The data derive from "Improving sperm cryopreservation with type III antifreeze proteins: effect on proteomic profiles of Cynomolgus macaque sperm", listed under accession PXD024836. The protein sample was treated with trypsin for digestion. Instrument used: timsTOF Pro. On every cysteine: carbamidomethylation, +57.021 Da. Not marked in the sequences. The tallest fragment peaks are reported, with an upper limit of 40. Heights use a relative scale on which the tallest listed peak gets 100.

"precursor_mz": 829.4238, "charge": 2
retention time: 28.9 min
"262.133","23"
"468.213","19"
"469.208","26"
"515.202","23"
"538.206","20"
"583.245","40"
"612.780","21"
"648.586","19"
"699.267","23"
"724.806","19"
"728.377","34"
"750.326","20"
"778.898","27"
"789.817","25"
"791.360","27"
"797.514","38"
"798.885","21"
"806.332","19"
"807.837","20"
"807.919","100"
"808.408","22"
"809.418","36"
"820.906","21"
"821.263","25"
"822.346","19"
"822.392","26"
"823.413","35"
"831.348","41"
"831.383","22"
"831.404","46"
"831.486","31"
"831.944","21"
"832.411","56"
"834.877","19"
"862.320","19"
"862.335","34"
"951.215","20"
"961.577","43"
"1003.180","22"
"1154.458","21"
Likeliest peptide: TTHQDDYPIKGLVK[Carbamyl]
Assignment confidence: 35%
Measured neutral mass: 1656.833 Da
Labelled peaks:
  797.514 y7
  728.377 y12²⁺
  778.898 y13²⁺ +T
  468.213 b4
  583.245 b5 +D
  820.906 prec-NH3²⁺